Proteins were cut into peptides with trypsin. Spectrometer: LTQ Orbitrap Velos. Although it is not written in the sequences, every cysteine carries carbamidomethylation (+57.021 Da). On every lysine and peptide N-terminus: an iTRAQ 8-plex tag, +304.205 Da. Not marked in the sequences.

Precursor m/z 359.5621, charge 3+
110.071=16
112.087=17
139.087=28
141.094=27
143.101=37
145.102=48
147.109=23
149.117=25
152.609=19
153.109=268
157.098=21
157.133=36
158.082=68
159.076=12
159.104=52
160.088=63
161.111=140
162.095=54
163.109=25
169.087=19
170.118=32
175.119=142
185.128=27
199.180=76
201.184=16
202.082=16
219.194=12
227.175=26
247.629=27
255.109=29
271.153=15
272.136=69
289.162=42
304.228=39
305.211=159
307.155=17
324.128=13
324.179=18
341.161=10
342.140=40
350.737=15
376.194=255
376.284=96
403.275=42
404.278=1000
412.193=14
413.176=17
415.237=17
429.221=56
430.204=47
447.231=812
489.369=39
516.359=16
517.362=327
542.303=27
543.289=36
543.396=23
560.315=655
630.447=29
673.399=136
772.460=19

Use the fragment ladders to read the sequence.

Since the precursor at m/z 359.5621 has charge 3+, its neutral mass is 1075.664 Da.

y ions read from the C-terminal end; the starting point is water plus a proton (19.018):
y1 175.119: +156.101 = R
y2 289.162: +114.043 = N
y3 376.194: +87.032 = S
y4 447.231: +71.037 = A
y5 560.315: +113.084 = L/I
y6 673.399: +113.084 = L/I
From: last y ion; to: whole peptide (MH+); difference: 403.27 = V with the terminal +304.21

b fragments, read from the N-terminus, starting with one proton (1.007):
b1 404.278: +403.271 = V with the terminal +304.21
b2 517.362: +113.084 = L/I
b3 630.447: +113.085 = L/I

The spectrum matches VILASNR, whose calculated mass is 1075.666 Da. The steps do not tell L from I, so the letters chosen there are not shown by the ladders.

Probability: 99%
What each peak is:
- 112.09: R-NH3 immonium
- 157.13: int(LA-CO)
- 159.08: int(AS)
- 175.12: y(1)
- 185.13: int(LA)
- 199.18: int(IL-CO)
- 202.08: int(SN)
- 227.18: int(IL)
- 271.15: y(2)-H2O
- 272.14: y(2)-NH3
- 289.16: y(2)
- 305.21: intact tag
- 376.19: y(3)
- 376.28: a(1)
- 404.28: b(1)
- 429.22: y(4)-H2O
- 430.20: y(4)-NH3
- 447.23: y(4)
- 489.37: a(2)
- 517.36: b(2)
- 542.30: y(5)-H2O
- 543.29: y(5)-NH3
- 560.32: y(5)
- 630.45: b(3)
- 673.40: y(6)